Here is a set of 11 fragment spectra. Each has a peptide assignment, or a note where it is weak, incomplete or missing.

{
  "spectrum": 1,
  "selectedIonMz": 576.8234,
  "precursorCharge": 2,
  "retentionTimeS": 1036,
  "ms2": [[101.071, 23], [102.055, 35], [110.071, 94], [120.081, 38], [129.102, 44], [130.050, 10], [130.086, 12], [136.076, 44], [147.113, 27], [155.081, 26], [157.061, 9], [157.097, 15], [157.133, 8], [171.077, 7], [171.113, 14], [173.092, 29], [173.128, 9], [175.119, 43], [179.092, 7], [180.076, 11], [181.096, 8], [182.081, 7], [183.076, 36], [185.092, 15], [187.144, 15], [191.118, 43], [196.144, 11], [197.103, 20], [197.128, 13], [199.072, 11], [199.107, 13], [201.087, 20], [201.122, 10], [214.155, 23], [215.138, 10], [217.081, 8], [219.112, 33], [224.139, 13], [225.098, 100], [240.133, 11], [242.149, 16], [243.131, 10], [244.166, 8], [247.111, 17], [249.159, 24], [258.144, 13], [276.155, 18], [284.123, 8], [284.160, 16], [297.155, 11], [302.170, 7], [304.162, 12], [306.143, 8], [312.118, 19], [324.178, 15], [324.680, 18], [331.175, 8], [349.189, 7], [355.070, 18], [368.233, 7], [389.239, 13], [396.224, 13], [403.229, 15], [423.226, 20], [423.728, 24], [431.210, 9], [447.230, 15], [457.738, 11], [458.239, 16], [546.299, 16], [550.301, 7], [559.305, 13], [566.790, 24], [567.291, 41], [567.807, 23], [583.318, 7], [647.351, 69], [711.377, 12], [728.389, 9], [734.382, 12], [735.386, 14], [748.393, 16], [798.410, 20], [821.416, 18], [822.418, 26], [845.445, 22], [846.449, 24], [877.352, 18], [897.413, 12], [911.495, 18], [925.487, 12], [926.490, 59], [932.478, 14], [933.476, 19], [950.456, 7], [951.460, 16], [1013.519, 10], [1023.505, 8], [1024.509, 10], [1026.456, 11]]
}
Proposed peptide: QLLSGAGEHLK (likely, 80%)
Precursor neutral mass: 1151.632 Da
Identified fragments: 110.071 [Imm-H], 129.102 [y1-H2O], 102.055 [Imm-E], 147.113 [y1], 101.071 [a1], 214.155 [a2], 798.410 [y8], 911.495 [y9], 242.149 [b2], 447.230 [b9++], 224.139 [b2-H2O], 130.086 [y1-NH3], 711.377 [y7], 583.318 [y5]

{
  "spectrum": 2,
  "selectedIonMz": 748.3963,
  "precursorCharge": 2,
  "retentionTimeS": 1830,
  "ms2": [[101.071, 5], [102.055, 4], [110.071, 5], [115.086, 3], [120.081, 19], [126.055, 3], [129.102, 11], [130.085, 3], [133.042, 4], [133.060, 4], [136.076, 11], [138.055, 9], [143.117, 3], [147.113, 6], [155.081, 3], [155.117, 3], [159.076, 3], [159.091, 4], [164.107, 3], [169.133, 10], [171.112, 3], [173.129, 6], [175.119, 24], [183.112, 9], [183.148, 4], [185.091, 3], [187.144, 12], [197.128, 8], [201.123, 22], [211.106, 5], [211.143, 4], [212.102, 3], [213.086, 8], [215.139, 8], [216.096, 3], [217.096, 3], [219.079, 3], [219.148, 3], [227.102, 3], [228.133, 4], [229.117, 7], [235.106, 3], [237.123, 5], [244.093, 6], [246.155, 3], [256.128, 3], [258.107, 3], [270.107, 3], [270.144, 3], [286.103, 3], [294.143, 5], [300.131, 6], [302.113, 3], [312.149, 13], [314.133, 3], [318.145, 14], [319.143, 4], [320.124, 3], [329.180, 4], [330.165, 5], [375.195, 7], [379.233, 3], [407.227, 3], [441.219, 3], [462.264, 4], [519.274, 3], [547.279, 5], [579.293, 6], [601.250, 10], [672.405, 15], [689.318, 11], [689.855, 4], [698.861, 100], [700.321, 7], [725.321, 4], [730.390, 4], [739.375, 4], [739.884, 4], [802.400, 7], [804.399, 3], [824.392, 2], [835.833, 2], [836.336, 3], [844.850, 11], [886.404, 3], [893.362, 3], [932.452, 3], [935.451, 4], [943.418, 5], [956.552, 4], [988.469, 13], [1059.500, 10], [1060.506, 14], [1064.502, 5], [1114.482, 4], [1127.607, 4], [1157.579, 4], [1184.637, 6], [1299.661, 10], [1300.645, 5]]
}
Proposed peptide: VPN[+0.9840]GGGGGGGLPISTVR (near certain, 99%)
Mass error: -0.7 ppm; Matched intensity: 31%; Precursor neutral mass: 1494.778 Da; Residues the ladder does not order: G8-L11, P12-I13, S14-V16
Identified fragments: 698.861 [y16++], 175.119 [y1], 672.405 [y6], 169.133 [a2], 1299.661 [y15], 197.128 [b2], 1184.637 [y14], 294.143 [b3-H2O], 739.884 [precursor-NH3++], 462.264 [y4], 956.552 [y10], 1127.607 [y13], 689.855 [y16-H2O++], 228.133 [int GGL], 270.107 [int PN[+0.9840]G], 824.392 [b11]

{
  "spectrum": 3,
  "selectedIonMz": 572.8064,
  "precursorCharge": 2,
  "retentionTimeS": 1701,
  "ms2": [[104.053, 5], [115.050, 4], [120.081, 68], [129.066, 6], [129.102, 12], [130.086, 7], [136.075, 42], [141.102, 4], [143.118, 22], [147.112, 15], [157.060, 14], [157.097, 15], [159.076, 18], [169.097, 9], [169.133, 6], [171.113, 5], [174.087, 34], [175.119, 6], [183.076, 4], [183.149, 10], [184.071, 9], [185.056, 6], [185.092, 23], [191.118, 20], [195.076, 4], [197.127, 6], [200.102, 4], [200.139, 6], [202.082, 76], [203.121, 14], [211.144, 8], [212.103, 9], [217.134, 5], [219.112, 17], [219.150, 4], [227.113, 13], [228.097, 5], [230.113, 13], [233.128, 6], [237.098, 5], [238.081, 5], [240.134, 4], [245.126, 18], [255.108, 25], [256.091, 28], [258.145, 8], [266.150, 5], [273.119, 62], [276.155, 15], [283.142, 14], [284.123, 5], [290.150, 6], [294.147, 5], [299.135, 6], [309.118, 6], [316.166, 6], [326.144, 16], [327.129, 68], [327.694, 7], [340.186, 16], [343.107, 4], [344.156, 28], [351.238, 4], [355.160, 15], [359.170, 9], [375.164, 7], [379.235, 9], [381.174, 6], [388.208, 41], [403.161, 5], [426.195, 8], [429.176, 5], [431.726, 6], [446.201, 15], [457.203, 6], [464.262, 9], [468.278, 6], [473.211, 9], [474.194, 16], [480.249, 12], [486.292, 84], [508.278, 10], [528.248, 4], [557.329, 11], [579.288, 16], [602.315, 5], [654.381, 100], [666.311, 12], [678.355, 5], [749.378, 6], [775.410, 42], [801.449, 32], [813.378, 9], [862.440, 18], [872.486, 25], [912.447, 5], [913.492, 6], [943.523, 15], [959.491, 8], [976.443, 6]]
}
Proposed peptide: NSAAFPAPIEK (near certain, 99%)
Mass error: +5.1 ppm; Matched intensity: 63%; Precursor neutral mass: 1143.598 Da; Specificity: one end was not made by the enzyme; Residues the ladder does not order: N1-S2, P8-I9
Identified fragments: 654.381 [y6], 486.292 [y4], 202.082 [b2], 120.081 [Imm-F], 327.129 [b4-NH3], 273.119 [b3], 174.087 [a2], 801.449 [y7], 344.156 [b4], 256.091 [b3-NH3], 255.108 [b3-H2O], 872.486 [y8], 191.118 [int AF-CO], 245.126 [a3], 159.076 [int SA], 219.112 [int AF], 474.194 [b5-NH3], 326.144 [b4-H2O], 340.186 [int PIE], 943.523 [y9], 147.112 [y1], 276.155 [y2], 230.113 [int SAA], 129.102 [y1-H2O], 557.329 [y5], 508.278 [int PAPIE], 183.149 [int PI-CO], 473.211 [b5-H2O], 184.071 [b2-H2O], 212.103 [int SAA-H2O], 169.097 [int PA], 379.235 [int PAPI], 258.145 [y2-H2O], 211.144 [int PI], 130.086 [y1-NH3], 327.694 [y6++], 185.056 [b2-NH3], 290.150 [int AAF], 468.278 [y4-H2O], 316.166 [int AFP], 266.150 [int PAP], 141.102 [int PA-CO]

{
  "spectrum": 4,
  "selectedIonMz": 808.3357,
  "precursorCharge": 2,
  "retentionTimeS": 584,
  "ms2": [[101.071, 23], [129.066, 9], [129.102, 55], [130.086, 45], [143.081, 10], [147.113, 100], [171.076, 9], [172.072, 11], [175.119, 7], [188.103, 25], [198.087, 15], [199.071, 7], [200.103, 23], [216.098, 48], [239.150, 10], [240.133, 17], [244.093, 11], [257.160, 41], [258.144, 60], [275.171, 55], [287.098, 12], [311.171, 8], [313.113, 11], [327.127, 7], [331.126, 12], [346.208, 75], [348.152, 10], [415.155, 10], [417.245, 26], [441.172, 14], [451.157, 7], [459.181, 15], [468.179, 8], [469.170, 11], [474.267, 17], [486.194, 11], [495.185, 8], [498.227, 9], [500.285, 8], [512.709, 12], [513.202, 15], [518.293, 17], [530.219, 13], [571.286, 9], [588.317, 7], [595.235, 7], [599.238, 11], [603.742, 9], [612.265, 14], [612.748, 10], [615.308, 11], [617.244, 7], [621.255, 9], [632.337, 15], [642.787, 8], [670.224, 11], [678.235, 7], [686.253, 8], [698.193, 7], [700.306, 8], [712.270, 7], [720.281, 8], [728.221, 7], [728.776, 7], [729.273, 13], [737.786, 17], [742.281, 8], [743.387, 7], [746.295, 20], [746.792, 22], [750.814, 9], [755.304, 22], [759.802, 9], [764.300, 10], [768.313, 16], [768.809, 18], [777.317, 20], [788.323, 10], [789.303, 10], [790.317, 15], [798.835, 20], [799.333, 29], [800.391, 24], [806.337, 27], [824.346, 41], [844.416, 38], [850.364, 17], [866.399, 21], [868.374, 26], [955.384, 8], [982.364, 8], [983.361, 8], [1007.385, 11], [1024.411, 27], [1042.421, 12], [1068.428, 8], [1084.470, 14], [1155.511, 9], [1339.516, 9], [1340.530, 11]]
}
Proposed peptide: NTDQASMPDNTAAQK + an aluminium ion in place of three protons (+23.958 Da) (site open) (very likely, 90%)
Precursor neutral mass: 1614.657 Da
Identified fragments: 147.113 [y1], 346.208 [y3], 258.144 [y2-NH3], 129.102 [y1-H2O], 275.171 [y2], 216.098 [b2], 130.086 [y1-NH3], 257.160 [y2-H2O], 799.333 [precursor-H2O++], 417.245 [y4], 868.374 [y8], 188.103 [a2], 200.103 [int QA], 101.071 [Imm-Q], 518.293 [y5], 850.364 [y8-H2O], 459.181 [b4], 632.337 [y6], 198.087 [b2-H2O], 441.172 [b4-H2O], 530.219 [b5], 331.126 [b3], 313.113 [b3-H2O], 615.308 [y6-NH3], 244.093 [int DQ], 599.238 [b6-H2O], 143.081 [int AA], 1068.428 [y10-H2O], 500.285 [y5-H2O], 199.071 [b2-NH3]

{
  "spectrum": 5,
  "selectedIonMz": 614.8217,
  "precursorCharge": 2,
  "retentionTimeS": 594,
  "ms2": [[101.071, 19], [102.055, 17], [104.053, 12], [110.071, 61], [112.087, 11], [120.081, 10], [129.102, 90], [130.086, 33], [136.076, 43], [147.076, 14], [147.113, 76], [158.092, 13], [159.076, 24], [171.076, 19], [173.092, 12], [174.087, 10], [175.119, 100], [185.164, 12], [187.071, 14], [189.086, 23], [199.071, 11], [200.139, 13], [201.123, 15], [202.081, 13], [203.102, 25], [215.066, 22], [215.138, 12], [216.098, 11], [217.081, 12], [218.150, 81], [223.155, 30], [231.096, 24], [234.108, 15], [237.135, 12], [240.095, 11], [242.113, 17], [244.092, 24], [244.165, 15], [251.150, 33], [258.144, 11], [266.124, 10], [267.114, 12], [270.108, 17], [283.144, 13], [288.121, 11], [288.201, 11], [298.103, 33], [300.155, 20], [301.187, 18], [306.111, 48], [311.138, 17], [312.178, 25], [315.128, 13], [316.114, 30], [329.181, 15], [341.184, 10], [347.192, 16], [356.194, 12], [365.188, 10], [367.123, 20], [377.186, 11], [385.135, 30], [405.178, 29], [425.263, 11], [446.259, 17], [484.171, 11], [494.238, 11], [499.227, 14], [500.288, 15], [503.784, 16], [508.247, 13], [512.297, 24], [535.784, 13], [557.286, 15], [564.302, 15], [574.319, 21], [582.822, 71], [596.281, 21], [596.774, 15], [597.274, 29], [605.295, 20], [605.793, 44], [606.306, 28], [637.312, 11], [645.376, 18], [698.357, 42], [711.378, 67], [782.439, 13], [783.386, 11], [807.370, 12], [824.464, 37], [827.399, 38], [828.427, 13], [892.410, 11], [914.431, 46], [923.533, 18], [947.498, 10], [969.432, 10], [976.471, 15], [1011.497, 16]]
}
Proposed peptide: TGM[+15.9949]VIHQVEAK (near certain, 99%)
Mass error: +0.6 ppm; Matched intensity: 44%; Precursor neutral mass: 1227.629 Da; Residues the ladder does not order: none
Identified fragments: 129.102 [y1-H2O], 218.150 [y2], 147.113 [y1], 582.822 [precursor-CH4SO++], 711.378 [y6], 110.071 [Imm-H], 306.111 [b3], 824.464 [y7], 130.086 [y1-NH3], 405.178 [b4], 606.306 [precursor-NH3++], 159.076 [b2], 574.319 [y5], 300.155 [int VEA], 101.071 [Imm-Q], 923.533 [y8], 446.259 [y4], 102.055 [Imm-E], 242.113 [b3-CH4SO], 1011.497 [b9], 503.784 [y9-CH4SO++], 347.192 [y3], 564.302 [y10++], 557.286 [y5-NH3], 329.181 [y3-H2O], 201.123 [y2-NH3], 535.784 [y9++], 200.139 [y2-H2O], 104.053 [Imm-M], 356.194 [y6++], 783.386 [b7], 377.186 [a4], 494.238 [int HQVE], 637.312 [b6-H2O], 341.184 [b4-CH4SO], 947.498 [b9-CH4SO]

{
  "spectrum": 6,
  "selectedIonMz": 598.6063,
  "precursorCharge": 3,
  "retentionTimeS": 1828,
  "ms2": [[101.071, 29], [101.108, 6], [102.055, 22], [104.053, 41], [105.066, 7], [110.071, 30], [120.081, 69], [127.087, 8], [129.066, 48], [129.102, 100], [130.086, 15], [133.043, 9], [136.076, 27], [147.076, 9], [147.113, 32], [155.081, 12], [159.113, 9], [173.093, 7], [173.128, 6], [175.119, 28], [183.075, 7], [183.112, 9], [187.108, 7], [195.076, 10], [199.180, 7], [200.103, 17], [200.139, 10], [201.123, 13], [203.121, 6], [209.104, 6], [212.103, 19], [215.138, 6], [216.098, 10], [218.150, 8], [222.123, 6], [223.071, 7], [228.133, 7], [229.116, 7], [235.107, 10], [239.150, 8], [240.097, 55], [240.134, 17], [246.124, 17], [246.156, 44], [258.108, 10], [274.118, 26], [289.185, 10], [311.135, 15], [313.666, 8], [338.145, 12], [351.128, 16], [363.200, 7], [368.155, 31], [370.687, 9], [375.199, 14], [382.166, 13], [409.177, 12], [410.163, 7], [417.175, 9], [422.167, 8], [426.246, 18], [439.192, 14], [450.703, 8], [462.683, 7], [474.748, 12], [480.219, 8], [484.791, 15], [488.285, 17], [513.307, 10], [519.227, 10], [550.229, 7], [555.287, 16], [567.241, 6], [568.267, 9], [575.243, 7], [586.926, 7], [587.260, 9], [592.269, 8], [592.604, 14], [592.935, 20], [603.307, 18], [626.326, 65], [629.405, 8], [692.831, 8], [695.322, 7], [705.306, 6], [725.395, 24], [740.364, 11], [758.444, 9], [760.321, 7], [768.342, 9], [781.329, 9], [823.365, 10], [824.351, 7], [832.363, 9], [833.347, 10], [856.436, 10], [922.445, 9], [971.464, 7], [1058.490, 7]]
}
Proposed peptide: KQELEEIC[+57.0215]HDLEAR plus an aluminium ion in place of three protons (+23.958 Da), site not determined (very likely, 90%)
Precursor neutral mass: 1792.797 Da
Identified fragments: 120.081 [b2-H2O++], 246.156 [y2], 110.071 [Imm-H], 101.071 [Imm-Q], 175.119 [y1], 102.055 [Imm-E], 592.935 [precursor-NH3+++], 603.307 [y5], 240.134 [b2-NH3], 488.285 [y4], 375.199 [y3], 439.192 [b7-NH3++], 592.604 [precursor-H2O+++], 382.166 [a3], 740.364 [y6], 833.347 [y13++], 370.687 [y6++], 133.043 [Imm-C(cam)], 781.329 [b6], 450.703 [y7++], 239.150 [b2-H2O], 692.831 [y11++], 410.163 [b3], 824.351 [y13-H2O++], 760.321 [y12-H2O++], 101.108 [a1]

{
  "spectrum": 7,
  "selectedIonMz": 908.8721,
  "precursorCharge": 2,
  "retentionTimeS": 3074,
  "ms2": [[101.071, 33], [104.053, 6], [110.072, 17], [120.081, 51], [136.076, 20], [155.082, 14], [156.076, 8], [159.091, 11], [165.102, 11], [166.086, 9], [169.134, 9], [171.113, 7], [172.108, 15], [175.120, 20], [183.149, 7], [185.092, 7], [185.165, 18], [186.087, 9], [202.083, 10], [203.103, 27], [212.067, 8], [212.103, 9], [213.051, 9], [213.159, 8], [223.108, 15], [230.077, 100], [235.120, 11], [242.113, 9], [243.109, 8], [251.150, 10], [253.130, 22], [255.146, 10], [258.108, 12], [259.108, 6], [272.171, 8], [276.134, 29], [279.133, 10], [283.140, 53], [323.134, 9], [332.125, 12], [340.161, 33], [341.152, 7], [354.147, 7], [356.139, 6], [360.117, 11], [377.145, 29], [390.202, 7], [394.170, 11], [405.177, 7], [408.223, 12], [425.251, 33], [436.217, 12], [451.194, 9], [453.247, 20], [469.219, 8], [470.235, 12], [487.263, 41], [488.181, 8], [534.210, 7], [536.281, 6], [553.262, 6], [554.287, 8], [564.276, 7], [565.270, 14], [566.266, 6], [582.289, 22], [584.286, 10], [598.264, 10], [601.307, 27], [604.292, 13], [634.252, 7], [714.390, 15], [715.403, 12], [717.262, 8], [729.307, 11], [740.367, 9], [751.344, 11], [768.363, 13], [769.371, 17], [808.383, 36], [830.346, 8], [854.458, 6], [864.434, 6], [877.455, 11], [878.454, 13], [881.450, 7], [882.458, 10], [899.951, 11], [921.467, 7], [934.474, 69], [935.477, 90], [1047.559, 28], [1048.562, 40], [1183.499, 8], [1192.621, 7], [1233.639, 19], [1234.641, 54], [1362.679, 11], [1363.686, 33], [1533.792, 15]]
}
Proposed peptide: DNFQETM[+15.9949]EAMHIMGF (likely, 80%); else DNFQETMEAM[+15.9949]HIMGF (long shot, 20%)
Precursor neutral mass: 1815.730 Da
Identified fragments, taking the likeliest candidate: 230.077 [b2], 120.081 [Imm-F], 101.071 [Imm-Q], 377.145 [b3], 110.072 [Imm-H], 223.108 [y2], 604.292 [y5], 360.117 [b3-NH3], 202.083 [a2], 166.086 [y1], 213.051 [b2-NH3], 488.181 [b4-NH3], 212.067 [b2-H2O], 1183.499 [y10], 634.252 [b5], 354.147 [y3], 104.053 [Imm-M]

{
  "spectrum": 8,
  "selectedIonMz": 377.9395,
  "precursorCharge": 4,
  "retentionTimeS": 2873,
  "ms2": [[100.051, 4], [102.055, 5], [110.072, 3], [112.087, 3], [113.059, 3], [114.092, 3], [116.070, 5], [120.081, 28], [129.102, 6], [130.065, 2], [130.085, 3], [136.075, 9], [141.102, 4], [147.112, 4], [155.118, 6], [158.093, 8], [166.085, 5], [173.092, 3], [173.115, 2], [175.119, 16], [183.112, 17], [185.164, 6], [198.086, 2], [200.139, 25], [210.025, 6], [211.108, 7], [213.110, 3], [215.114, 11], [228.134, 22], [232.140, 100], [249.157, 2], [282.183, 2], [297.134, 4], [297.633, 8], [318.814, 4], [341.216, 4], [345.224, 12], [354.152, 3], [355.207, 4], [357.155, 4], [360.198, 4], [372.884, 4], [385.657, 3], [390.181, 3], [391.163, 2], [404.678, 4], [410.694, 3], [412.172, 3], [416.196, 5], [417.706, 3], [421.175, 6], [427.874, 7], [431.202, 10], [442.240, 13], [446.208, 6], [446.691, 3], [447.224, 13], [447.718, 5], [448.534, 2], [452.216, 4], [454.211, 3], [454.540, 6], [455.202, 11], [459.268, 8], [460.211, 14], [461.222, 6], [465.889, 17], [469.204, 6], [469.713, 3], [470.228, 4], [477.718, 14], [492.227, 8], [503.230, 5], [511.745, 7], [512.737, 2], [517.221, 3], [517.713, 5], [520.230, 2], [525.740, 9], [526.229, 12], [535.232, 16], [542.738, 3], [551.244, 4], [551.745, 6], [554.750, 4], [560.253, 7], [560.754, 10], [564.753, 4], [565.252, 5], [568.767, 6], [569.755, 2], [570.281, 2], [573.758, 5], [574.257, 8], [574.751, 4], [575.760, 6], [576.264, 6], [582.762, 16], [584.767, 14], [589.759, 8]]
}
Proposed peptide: LNLVDLAGSENIGR, carrying a calcium ion in place of two protons (+37.947 Da) at an undetermined site (very likely, 90%)
Precursor neutral mass: 1507.729 Da
Identified fragments: 232.140 [y2], 200.139 [a2], 228.134 [b2], 175.119 [y1], 535.232 [y10++], 477.718 [y9++], 584.767 [y11++], 442.240 [y4-NH3], 526.229 [y10-H2O++], 345.224 [y3], 215.114 [y2-NH3], 158.093 [y1-NH3], 459.268 [y4], 211.108 [b2-NH3], 576.264 [y11-H2O++ iso1], 421.175 [y8++], 575.760 [y11-H2O++], 469.204 [y9-NH3++], 341.216 [b3], 385.657 [y7++], 412.172 [y8-H2O++], 112.087 [Imm-R-NH3], 173.115 [y3++]

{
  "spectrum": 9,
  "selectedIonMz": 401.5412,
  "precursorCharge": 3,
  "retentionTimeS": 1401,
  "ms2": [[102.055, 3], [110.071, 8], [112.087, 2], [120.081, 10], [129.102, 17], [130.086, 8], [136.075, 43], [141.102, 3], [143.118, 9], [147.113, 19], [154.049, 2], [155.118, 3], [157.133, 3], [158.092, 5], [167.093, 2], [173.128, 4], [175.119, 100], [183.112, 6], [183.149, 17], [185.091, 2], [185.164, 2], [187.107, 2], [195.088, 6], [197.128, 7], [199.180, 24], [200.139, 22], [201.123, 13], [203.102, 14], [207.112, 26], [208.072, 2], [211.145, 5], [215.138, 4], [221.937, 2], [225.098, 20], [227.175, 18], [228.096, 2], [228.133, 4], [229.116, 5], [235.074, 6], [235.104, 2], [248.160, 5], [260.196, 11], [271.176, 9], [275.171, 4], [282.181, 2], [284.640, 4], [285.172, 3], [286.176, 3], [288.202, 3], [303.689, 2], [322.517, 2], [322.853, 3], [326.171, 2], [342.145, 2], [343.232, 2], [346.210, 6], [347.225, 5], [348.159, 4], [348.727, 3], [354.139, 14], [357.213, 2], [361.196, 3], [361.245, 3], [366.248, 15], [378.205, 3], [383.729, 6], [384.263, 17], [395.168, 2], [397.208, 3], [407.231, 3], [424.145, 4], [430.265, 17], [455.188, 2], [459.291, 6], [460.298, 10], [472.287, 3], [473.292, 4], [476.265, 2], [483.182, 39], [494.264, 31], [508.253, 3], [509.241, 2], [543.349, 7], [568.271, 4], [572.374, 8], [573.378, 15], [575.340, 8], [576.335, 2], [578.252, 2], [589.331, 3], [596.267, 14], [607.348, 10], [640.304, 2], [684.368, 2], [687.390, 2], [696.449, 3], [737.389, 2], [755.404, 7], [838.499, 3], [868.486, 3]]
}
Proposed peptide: SHEEILSM[+15.9949]LK (near certain, 99%)
Mass error: +0.4 ppm; Matched intensity: 29%; Precursor neutral mass: 1201.602 Da; Specificity: one end was not made by the enzyme; Residues the ladder does not order: S1-H2
Identified fragments: 483.182 [b4], 494.264 [y4], 225.098 [b2], 147.113 [y1], 129.102 [y1-H2O], 430.265 [y4-CH4SO], 354.139 [b3], 596.267 [b5], 260.196 [y2], 607.348 [y5], 130.086 [y1-NH3], 110.071 [Imm-H], 543.349 [y5-CH4SO], 568.271 [a5], 348.159 [int LSM[+15.9949]], 407.231 [y3], 589.331 [y5-H2O], 102.055 [Imm-E], 578.252 [b5-H2O], 455.188 [a4], 343.232 [y3-CH4SO]

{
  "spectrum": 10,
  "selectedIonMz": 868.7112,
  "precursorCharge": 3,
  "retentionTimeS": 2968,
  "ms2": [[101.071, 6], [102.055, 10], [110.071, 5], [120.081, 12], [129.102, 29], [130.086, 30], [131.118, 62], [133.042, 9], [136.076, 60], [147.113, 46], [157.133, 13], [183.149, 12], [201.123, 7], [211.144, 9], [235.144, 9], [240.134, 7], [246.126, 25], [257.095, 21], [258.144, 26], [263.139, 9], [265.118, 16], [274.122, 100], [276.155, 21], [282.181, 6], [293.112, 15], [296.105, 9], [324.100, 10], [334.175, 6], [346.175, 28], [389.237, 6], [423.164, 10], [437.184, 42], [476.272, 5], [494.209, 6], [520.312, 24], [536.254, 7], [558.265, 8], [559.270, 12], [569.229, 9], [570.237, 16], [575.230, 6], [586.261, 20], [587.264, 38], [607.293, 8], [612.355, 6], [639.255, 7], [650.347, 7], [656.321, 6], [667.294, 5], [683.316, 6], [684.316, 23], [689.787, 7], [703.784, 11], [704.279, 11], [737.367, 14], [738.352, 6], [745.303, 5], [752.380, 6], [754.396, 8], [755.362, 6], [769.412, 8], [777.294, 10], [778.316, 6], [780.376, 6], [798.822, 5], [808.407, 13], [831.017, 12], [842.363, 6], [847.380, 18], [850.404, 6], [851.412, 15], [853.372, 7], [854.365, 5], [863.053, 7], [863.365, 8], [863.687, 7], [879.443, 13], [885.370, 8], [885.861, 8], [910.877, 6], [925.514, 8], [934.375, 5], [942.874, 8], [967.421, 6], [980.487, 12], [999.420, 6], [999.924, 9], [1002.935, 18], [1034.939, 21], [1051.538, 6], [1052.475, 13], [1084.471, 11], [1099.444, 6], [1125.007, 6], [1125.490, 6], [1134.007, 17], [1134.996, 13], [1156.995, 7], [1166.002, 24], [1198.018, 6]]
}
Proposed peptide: LC[+57.0215]YVALDFEQEM[+15.9949]ATAASSSSLEK + a potassium ion in place of a proton (+37.956 Da) (site open) (very likely, 90%)
Precursor neutral mass: 2603.112 Da
Identified fragments: 274.122 [b2], 136.076 [Imm-Y], 147.113 [y1], 437.184 [b3], 130.086 [y1-NH3], 129.102 [y1-H2O], 258.144 [y2-H2O], 246.126 [a2], 1166.002 [y21++], 276.155 [y2], 1034.939 [y19++], 847.380 [precursor-CH4SO+++], 1134.007 [y21-CH4SO++], 737.367 [y7], 1052.475 [y20-CH4SO++], 808.407 [y8], 879.443 [y9], 831.017 [y22+++], 120.081 [Imm-F], 980.487 [y10], 1084.471 [y20++], 324.100 [int C[+57.0215]Y], 102.055 [Imm-E], 235.144 [int YV-CO], 133.042 [Imm-C(cam)], 263.139 [int YV], 296.105 [int C[+57.0215]Y-CO], 999.924 [y18++ iso1], 607.293 [b5], 942.874 [y17++], 885.370 [y16++], 1156.995 [y21-H2O++], 536.254 [b4], 853.372 [y16-CH4SO++], 650.347 [y6], 201.123 [int SL], 1051.538 [y11], 334.175 [int YVA], 389.237 [y3], 999.420 [y18++], 494.209 [int C[+57.0215]YVA], 910.877 [y17-CH4SO++], 967.421 [y18-CH4SO++], 101.071 [Imm-Q], 476.272 [y4], 934.375 [y17-NH3++]

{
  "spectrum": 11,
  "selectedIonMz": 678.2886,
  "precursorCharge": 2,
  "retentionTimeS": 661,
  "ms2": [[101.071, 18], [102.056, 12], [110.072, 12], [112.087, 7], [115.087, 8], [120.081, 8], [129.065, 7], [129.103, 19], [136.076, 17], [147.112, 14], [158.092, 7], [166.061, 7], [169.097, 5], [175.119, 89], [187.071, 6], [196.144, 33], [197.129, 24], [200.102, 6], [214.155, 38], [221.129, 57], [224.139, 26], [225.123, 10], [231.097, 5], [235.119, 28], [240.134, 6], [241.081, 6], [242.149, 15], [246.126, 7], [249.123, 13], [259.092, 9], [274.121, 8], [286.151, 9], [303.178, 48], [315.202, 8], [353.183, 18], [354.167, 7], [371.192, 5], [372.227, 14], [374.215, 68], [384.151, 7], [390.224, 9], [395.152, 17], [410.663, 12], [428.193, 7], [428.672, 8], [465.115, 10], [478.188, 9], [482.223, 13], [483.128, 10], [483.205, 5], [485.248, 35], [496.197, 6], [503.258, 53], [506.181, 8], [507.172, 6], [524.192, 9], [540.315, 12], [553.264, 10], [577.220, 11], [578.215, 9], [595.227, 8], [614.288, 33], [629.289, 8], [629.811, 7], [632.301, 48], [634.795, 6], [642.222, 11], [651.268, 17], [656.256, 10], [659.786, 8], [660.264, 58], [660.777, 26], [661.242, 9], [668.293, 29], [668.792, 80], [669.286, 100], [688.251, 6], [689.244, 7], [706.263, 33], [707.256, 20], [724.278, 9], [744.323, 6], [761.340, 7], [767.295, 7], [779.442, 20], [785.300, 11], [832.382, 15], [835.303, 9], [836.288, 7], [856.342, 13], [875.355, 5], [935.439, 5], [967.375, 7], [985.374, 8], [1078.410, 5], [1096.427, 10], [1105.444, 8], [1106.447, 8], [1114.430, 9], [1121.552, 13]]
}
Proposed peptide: QLEEAEEEAQR with an aluminium ion in place of three protons (+23.958 Da) (unlocalised) (very likely, 90%)
Precursor neutral mass: 1354.563 Da
Identified fragments: 669.286 [precursor-H2O++], 175.119 [y1], 374.215 [y3], 503.258 [y4], 632.301 [y5], 303.178 [y2], 214.155 [a2], 485.248 [y4-H2O], 706.263 [b6-H2O], 614.288 [y5-H2O], 224.139 [b2-H2O], 707.256 [b6-NH3], 353.183 [b3-H2O], 101.071 [a1], 832.382 [y7], 242.149 [b2], 102.056 [Imm-E], 577.220 [b5-H2O], 225.123 [b2-NH3], 1096.427 [y9-H2O], 483.128 [int EE[+23.9581]AE], 724.278 [b6], 578.215 [b5-NH3], 524.192 [b4], 1114.430 [y9], 259.092 [int EE], 286.151 [y2-NH3], 835.303 [b7-H2O], 506.181 [b4-H2O], 985.374 [y8], 595.227 [b5], 967.375 [y8-H2O], 112.087 [Imm-R-NH3], 354.167 [b3-NH3], 836.288 [b7-NH3], 761.340 [y6], 158.092 [y1-NH3], 241.081 [int EE-H2O], 744.323 [y6-NH3], 200.102 [int AQ], 507.172 [b4-NH3], 496.197 [a4], 231.097 [int EE-CO], 371.192 [b3]

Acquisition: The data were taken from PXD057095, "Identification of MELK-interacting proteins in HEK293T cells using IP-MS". Source organism: Homo sapiens. Experimental condition: strain: HEK293T; material: cell lysate; extract: anti-FLAG immunoprecipitate, 3×FLAG peptide eluate; time: 48 h after transfection. The protein sample was treated with trypsin for digestion. MS instrument: Q Exactive HF | fragmentation: HCD.